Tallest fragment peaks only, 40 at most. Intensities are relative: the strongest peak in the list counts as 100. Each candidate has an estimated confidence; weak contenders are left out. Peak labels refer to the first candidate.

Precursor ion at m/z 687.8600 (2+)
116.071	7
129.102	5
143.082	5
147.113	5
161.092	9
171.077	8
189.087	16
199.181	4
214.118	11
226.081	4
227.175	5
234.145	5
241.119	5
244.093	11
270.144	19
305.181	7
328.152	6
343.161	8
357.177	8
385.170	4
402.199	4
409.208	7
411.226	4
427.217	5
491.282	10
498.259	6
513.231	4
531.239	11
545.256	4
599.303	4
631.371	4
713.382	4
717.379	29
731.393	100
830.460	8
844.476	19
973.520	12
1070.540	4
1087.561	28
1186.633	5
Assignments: y1 at 147.113 | y2 at 234.145 | y3 at 305.181 | y5 at 491.282 | y7 at 731.393 | y8 at 844.476 | y9 at 973.520 | y10 at 1087.561 | y11 at 1186.633 | b2 at 189.087 | b4 at 402.199 | b5 at 531.239 | b10 at 1070.540 | y1-H2O at 129.102 | y7-H2O at 713.382 | b2-H2O at 171.077 | b3-H2O at 270.144 | b4-NH3 at 385.170 | b5-H2O at 513.231 | a2 at 161.092 | VN internal at 214.118 | NE-H2O internal at 226.081 | PE[+14.0157] internal at 241.119 | NE internal at 244.093 | PE[+14.0157]S internal at 328.152 | VNE internal at 343.161 | NEI internal at 357.177 | PE[+14.0157]SV internal at 427.217 | PE[+14.0157]SVA internal at 498.259
Possible identities:
- STVNEIPE[+14.0157]SVASK (probable)
Chemical formula: C58H99N15O23; Precursor error: +1.2 ppm; Explained intensity: 81%; Protein match: Large ribosomal subunit protein mL44 (MRPL3, P36516); Residues: 82-94

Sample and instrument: The sample was taken from Saccharomyces cerevisiae. Mitochondria solubilised in digitonin for blue-native PAGE slices, or in Laemmli buffer for SDS-PAGE sections; in-gel tryptic digestion; nano-LC C18 reversed phase; Orbitrap Exploris 480, positive mode, data-dependent HCD MS/MS, label-free. Recorded for this sample: material: mitochondria. Digestion enzyme: trypsin. Instrument: Orbitrap Exploris 480.